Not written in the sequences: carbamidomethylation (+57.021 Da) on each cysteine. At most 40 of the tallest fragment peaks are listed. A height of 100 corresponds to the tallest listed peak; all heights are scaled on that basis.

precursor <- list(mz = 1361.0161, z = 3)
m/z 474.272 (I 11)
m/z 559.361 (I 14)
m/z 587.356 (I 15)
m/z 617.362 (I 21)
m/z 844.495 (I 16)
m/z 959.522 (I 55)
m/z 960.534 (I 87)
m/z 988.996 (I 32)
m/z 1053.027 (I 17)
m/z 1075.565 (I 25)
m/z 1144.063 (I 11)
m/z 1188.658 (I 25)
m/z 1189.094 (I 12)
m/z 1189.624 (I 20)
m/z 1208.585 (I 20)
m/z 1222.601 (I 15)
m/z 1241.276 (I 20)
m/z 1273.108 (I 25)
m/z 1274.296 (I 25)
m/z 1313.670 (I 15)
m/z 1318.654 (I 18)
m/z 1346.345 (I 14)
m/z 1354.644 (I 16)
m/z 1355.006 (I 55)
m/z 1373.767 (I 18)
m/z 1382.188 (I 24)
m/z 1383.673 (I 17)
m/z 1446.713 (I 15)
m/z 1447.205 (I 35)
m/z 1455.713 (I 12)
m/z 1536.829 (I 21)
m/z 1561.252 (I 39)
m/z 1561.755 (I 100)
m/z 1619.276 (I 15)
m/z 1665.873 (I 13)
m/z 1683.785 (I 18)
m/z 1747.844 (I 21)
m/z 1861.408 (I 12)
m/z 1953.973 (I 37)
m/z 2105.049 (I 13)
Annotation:
m/z 617.362: y5
m/z 960.534: y8
m/z 1075.565: y9
m/z 1188.658: y10
m/z 1373.767: y12
m/z 1536.829: y13
m/z 1665.873: y14
m/z 2105.049: y17
m/z 1053.027: y17++
m/z 1313.670: y21++
m/z 1382.188: y22++
m/z 1446.713: y23++
m/z 1561.755: y25++
m/z 1619.276: y26++
m/z 1683.785: y27++
m/z 1747.844: y28++
m/z 1861.408: y31++
m/z 1241.276: y31+++
m/z 1274.296: y32+++
m/z 474.272: b5
m/z 587.356: b6
m/z 844.495: b8
m/z 959.522: b9
m/z 1318.654: b12
m/z 1455.713: b13
m/z 988.996: b17++
m/z 1144.063: b19++
m/z 1208.585: b20++
m/z 1273.108: b21++
m/z 1354.644: b22++
m/z 1447.205: b24++
m/z 1561.252: b26++
m/z 1953.973: b33++
m/z 559.361: a6
m/z 1355.006: precursor-H2O+++
Plausible peptides:
1) LFVGGIKEDTEEHHLRDYFEEYGKIDTIEIITDR: 99%
Chemical formula: C183H278N46O60; Precursor mass error: +3.6 ppm; Explained intensity: 92%; Protein's organism: Homo sapiens

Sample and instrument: Sample: Homo sapiens. Conditions of this sample: strain: HEK293T; material: cells; treatment: control immunoprecipitation. Digestion was done with trypsin. Peptide fragmentation: HCD.